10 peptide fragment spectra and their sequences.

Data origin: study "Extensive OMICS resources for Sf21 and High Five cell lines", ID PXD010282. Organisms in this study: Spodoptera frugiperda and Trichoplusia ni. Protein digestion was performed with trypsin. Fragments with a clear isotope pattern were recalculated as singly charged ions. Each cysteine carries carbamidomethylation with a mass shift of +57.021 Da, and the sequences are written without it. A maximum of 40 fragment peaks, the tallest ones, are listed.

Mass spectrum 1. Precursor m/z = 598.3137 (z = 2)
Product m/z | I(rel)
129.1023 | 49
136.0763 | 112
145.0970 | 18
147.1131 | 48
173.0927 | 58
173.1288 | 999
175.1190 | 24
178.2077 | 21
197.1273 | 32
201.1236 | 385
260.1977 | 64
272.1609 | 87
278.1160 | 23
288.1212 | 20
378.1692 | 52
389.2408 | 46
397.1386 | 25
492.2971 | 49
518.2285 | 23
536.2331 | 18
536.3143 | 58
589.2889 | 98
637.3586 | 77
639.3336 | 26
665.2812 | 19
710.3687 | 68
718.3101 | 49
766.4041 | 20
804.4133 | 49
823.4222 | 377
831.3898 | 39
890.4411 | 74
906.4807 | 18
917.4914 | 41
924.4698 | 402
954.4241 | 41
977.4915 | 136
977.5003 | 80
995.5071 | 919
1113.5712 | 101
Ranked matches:
- SIATGETFELK	99%
Theoretical neutral mass: 1194.6132 Da
Precursor mass error: -0.3 ppm
Backbone bonds with an ion: 9 of 10
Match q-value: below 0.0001
From protein: Prostamide/prostaglandin F synthase (LOC113507591, A0A7E5X1E3)
Explained peaks: y1-H2O (129.1023) | internal AT-CO (145.0970) | y1 (147.1131) | internal AT (173.0927) | a2 (173.1288) | b2 (201.1236) | y2 (260.1977) | b3 (272.1609) | internal TGE (288.1212) | internal ETF (378.1692) | y3 (389.2408) | y4 (536.3143) | y5 (637.3586) | y6 (766.4041) | y7 (823.4222) | y8 (924.4698) | y9-H2O (977.4915) | y9 (995.5071)

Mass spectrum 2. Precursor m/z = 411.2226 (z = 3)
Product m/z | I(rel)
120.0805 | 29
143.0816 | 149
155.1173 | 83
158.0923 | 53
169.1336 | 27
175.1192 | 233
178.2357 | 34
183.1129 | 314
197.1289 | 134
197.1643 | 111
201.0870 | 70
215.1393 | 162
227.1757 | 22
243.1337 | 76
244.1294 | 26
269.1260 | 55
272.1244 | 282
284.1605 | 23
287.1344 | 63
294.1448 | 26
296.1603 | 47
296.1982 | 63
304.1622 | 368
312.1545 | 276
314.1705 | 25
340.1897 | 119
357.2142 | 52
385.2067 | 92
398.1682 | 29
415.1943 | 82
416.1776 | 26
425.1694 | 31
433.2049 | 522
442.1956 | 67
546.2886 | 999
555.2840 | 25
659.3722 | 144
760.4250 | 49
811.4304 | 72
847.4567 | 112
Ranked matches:
- AAEISTILEER	99%
Theoretical neutral mass: 1230.6456 Da
Precursor mass error: +0.3 ppm
Backbone bonds with an ion: 9 of 10
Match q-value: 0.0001
Explained peaks: b2 (143.0816) | y1-NH3 (158.0923) | y1 (175.1192) | internal TI-H2O (197.1289) | internal AE (201.0870) | internal TI (215.1393) | internal IL (227.1757) | internal EI (243.1337) | a3 (244.1294) | b3 (272.1244) | y2-NH3 (287.1344) | internal AEI-H2O (296.1603) | y2 (304.1622) | internal AEI (314.1705) | a4 (357.2142) | b4 (385.2067) | y3-H2O (415.1943) | y3-NH3 (416.1776) | y3 (433.2049) | y4 (546.2886) | y5 (659.3722) | y6 (760.4250) | y7 (847.4567)

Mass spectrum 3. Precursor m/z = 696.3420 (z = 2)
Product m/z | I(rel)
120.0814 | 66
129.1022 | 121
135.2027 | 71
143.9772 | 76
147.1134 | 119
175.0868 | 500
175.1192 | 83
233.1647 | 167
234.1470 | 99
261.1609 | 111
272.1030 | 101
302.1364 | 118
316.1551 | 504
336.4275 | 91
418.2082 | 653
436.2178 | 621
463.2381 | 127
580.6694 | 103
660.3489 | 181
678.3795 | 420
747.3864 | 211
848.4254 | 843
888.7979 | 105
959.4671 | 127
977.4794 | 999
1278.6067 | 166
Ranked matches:
- LSDVETSGQNVSR	99%
Theoretical neutral mass: 1390.6688 Da
Precursor mass error: +0.4 ppm
Backbone bonds with an ion: 7 of 12
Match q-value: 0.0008
From protein: DNA ligase 1 isoform X1 (LOC113501346, A0A7E5WDK9)
Explained peaks: y1 (175.1192) | internal SDV (302.1364) | b3 (316.1551) | y6 (660.3489) | y7 (747.3864) | y8 (848.4254) | y9-H2O (959.4671) | y9 (977.4794) | y12 (1278.6067)

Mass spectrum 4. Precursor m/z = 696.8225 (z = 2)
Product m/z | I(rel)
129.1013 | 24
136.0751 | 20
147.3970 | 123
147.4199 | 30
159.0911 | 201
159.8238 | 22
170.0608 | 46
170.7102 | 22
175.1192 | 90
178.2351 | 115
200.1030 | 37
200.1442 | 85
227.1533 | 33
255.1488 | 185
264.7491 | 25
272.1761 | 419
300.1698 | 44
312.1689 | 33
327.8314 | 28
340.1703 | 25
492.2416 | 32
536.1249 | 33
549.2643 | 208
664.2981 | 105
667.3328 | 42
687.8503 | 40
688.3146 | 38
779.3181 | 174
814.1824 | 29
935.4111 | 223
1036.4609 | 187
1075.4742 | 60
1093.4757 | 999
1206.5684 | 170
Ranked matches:
- WLGTGVDDGSTER	99%
Theoretical neutral mass: 1391.6317 Da
Precursor mass error: -0.9 ppm
Backbone bonds with an ion: 9 of 12
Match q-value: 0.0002
Explained peaks: imm W (159.0911) | y1 (175.1192) | a2 (272.1761) | b2 (300.1698) | y4 (492.2416) | y5 (549.2643) | y6 (664.2981) | precursor-NH3^2+ (688.3146) | y7 (779.3181) | y9 (935.4111) | y10 (1036.4609) | y11-H2O (1075.4742) | y11 (1093.4757) | y12 (1206.5684)

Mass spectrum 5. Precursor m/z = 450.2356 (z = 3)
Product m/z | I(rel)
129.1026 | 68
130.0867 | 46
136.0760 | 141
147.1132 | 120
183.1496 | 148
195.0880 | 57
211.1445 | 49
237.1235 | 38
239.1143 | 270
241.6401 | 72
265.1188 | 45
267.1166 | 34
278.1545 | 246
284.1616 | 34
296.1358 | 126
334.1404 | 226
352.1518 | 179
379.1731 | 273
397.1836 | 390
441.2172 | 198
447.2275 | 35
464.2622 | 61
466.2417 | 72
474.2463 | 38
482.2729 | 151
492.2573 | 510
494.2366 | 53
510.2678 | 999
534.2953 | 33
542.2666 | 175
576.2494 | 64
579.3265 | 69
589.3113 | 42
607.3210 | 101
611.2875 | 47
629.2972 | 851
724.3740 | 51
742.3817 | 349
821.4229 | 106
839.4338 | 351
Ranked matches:
- THGTIPLSTYMK	99%
Theoretical neutral mass: 1347.6857 Da
Precursor mass error: -0.5 ppm
Backbone bonds with an ion: 10 of 11
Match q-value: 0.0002
Explained peaks: y1-H2O (129.1026) | y1-NH3 (130.0867) | imm Y (136.0760) | y1 (147.1132) | internal IP-CO (183.1496) | internal HG (195.0880) | internal IP (211.1445) | internal TY-CO (237.1235) | b2 (239.1143) | internal TY (265.1188) | y2 (278.1545) | b3 (296.1358) | internal STY-H2O (334.1404) | internal STY (352.1518) | b4-H2O (379.1731) | b4 (397.1836) | y3 (441.2172) | a5 (482.2729) | b5-H2O (492.2573) | b5 (510.2678) | y4 (542.2666) | a6 (579.3265) | b6-H2O (589.3113) | b6 (607.3210) | y5-H2O (611.2875) | y5 (629.2972) | y6-H2O (724.3740) | y6 (742.3817) | y7-H2O (821.4229) | y7 (839.4338)

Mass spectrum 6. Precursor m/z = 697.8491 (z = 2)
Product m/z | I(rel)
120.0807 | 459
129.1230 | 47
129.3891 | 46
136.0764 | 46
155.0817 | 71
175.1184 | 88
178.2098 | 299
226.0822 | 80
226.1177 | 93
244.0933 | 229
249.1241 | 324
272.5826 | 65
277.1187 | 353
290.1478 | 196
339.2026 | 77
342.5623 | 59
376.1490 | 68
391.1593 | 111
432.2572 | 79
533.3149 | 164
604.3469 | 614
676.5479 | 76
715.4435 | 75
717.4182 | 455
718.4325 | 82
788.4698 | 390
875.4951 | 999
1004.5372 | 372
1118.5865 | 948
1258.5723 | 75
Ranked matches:
- FENESALATLGSR	99%
Theoretical neutral mass: 1393.6838 Da
Precursor mass error: -0.1 ppm
Backbone bonds with an ion: 8 of 12
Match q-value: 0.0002
From protein: 4'-phosphopantetheine phosphatase (LOC113492731, A0A7E5VD05)
Explained peaks: imm F (120.0807) | y1 (175.1184) | internal EN-H2O (226.0822) | internal EN (244.0933) | a2 (249.1241) | b2 (277.1187) | b3 (391.1593) | y4 (432.2572) | y6 (604.3469) | y7 (717.4182) | y8 (788.4698) | y9 (875.4951) | y10 (1004.5372) | y11 (1118.5865)

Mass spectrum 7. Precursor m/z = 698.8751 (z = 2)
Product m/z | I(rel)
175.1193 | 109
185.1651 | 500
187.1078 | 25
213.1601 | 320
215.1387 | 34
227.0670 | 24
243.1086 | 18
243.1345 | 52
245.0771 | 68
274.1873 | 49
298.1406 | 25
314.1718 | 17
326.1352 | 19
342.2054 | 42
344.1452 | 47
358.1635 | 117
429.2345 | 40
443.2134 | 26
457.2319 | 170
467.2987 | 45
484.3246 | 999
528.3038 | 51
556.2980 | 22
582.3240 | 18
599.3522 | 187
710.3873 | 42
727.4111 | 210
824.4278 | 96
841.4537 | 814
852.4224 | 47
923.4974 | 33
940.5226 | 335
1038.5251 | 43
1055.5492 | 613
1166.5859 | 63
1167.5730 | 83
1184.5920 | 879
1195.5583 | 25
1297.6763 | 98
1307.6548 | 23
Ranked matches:
- VLEDVNQDPIVR	99%
Theoretical neutral mass: 1395.7358 Da
Precursor mass error: -0.1 ppm
Backbone bonds with an ion: 10 of 11
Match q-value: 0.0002
From protein: Deoxyhypusine hydroxylase (LOC113492078, A0A7E5VA62)
Explained peaks: y1 (175.1193) | a2 (185.1651) | b2 (213.1601) | internal LE-CO (215.1387) | internal ED-H2O (227.0670) | internal NQ (243.1086) | internal LE (243.1345) | internal ED (245.0771) | y2 (274.1873) | internal EDV-H2O (326.1352) | b3 (342.2054) | internal EDV (344.1452) | internal LED (358.1635) | a4 (429.2345) | b4 (457.2319) | y4-NH3 (467.2987) | y4 (484.3246) | a5 (528.3038) | b5 (556.2980) | y5-NH3 (582.3240) | y5 (599.3522) | y6-NH3 (710.3873) | y6 (727.4111) | y7-NH3 (824.4278) | y7 (841.4537) | y8-NH3 (923.4974) | y8 (940.5226) | y9-NH3 (1038.5251) | y9 (1055.5492) | y10-H2O (1166.5859) | y10-NH3 (1167.5730) | y10 (1184.5920) | y11 (1297.6763)

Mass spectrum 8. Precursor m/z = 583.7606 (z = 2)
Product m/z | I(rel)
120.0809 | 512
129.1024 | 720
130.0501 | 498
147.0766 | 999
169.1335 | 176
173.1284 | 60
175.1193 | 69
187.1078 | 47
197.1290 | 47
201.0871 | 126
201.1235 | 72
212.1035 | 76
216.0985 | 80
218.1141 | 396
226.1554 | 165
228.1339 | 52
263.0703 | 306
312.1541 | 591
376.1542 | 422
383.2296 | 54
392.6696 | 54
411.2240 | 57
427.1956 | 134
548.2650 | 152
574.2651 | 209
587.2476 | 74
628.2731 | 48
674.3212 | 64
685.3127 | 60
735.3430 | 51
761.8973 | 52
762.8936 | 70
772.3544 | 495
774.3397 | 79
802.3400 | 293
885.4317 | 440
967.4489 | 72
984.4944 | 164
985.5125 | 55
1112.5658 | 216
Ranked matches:
- M[Oxidation]DLPNTNFAQ	99%
Theoretical neutral mass: 1165.5074 Da
Precursor mass error: -0.6 ppm
Backbone bonds with an ion: 6 of 9
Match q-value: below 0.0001
From protein: Thioredoxin reductase-like selenoprotein T homolog CG3887 (LOC113501215, A0A7E5WD33)
Explained peaks: imm F (120.0809) | y1-NH3 (130.0501) | y1 (147.0766) | y2-NH3 (201.0871) | internal PN (212.1035) | internal NT (216.0985) | y2 (218.1141) | b2 (263.0703) | b3-CH4SO (312.1541) | b3 (376.1542) | internal PNTN (427.1956) | internal PNTNF (574.2651) | b5 (587.2476) | y7-NH3 (774.3397) | b7 (802.3400)

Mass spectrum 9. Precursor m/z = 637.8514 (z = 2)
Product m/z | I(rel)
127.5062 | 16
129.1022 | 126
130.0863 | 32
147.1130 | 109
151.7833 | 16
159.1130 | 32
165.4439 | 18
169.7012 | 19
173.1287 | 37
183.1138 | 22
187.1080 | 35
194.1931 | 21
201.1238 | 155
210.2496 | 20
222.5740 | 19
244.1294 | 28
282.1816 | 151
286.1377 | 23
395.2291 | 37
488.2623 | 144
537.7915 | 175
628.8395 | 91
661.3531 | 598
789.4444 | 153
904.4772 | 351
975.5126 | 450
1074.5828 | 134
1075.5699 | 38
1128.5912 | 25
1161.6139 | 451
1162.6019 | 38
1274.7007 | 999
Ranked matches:
- ISVADKPSSSGVK	99%
Theoretical neutral mass: 1273.6878 Da
Precursor mass error: +0.4 ppm
Backbone bonds with an ion: 7 of 12
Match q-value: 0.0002
From protein: Replication factor C subunit 4 (LOC113492824, A0A7E5VDE4)
Explained peaks: y1-H2O (129.1022) | y1-NH3 (130.0863) | y1 (147.1130) | internal SV-CO (159.1130) | a2 (173.1287) | b2-H2O (183.1138) | internal SV (187.1080) | b2 (201.1238) | internal DK (244.1294) | b3-H2O (282.1816) | internal VAD (286.1377) | y8^2+ (395.2291) | y10^2+ (488.2623) | y11^2+ (537.7915) | y7 (661.3531) | y8 (789.4444) | y9 (904.4772) | y10 (975.5126) | y11 (1074.5828) | b12 (1128.5912) | y12 (1161.6139) | precursor (1274.7007)

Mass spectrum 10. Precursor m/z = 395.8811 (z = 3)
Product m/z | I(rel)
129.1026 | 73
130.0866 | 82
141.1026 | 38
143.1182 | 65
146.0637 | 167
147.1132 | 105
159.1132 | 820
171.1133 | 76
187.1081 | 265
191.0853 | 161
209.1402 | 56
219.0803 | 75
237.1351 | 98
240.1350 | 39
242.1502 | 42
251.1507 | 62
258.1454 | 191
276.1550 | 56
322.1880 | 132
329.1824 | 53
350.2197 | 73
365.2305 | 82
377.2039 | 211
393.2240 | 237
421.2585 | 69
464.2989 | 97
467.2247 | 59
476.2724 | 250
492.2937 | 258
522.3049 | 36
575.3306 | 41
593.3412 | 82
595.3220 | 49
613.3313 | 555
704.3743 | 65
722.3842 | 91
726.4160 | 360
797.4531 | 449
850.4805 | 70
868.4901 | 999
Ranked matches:
- MSVAALHVTEK	99%
Theoretical neutral mass: 1184.6223 Da
Precursor mass error: -0.7 ppm
Backbone bonds with an ion: 9 of 10
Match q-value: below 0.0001
Explained peaks: y1-H2O (129.1026) | y1-NH3 (130.0866) | internal VA-CO (143.1182) | y1 (147.1132) | internal SV-CO (159.1132) | internal VA (171.1133) | internal SV (187.1081) | a2 (191.0853) | internal HV-CO (209.1402) | b2 (219.0803) | internal HV (237.1351) | internal VAA (242.1502) | internal LH (251.1507) | y2-H2O (258.1454) | y2 (276.1550) | internal ALH (322.1880) | internal SVAA (329.1824) | internal LHV (350.2197) | y3 (377.2039) | internal AALH (393.2240) | internal ALHV (421.2585) | internal HVTE (467.2247) | y4 (476.2724) | y5-H2O (595.3220) | y5 (613.3313) | y6 (726.4160) | y7 (797.4531) | y8-H2O (850.4805) | y8 (868.4901)